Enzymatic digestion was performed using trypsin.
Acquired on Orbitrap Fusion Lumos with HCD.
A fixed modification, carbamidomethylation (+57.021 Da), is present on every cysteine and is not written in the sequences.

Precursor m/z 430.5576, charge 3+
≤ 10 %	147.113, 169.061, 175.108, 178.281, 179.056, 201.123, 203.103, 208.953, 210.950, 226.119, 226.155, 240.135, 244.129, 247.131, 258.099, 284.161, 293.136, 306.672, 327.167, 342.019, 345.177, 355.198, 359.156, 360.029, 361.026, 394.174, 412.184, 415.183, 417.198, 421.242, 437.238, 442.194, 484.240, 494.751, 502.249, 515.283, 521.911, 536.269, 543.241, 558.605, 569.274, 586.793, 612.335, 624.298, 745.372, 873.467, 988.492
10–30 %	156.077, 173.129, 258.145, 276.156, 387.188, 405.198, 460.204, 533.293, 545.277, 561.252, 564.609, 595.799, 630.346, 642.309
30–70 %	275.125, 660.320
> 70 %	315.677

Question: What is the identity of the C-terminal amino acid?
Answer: It is lysine (K).

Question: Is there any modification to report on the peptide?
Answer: None to report.

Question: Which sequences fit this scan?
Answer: VTTDKDPKEEK
Certainty: very strong

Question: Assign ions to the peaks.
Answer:
315.677	y_5++
660.320	b_6+
630.346	y_5+
533.293	y_4+
460.204	internal TDKD
595.799	y_10++
545.277	y_9++
173.129	a_2+
387.188	y_3-H2O+
276.156	y_2+
258.145	y_2-H2O+
642.309	b_6-H2O+
405.198	y_3+
226.155	internal PK
745.372	y_6+
306.672	y_5-H2O++
147.113	y_1+
355.198	internal PKE
201.123	b_2+
244.129	internal DK
484.240	internal PKEE
359.156	internal DKD
494.751	y_8++
988.492	y_8+
515.283	y_4-H2O+
612.335	y_5-H2O+
873.467	y_7+
437.238	y_7++
586.793	y_10-H2O++
284.161	b_3-H2O+
417.198	b_4+
536.269	y_9-H2O++
345.177	internal TDK
203.103	y_3++
327.167	internal TDK-H2O

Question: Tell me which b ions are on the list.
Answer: b2, b4 and b6.

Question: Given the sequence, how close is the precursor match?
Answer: Calculated m/z: 430.5576; error: -0.1 ppm.

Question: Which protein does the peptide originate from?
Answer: E3 ubiquitin-protein ligase ZFP91 (ZFP91, Q96JP5, Homo sapiens), residues 119 to 129.

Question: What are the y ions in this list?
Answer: y1, y2, y3, y4, y5, y6, y7, y8, y9 and y10.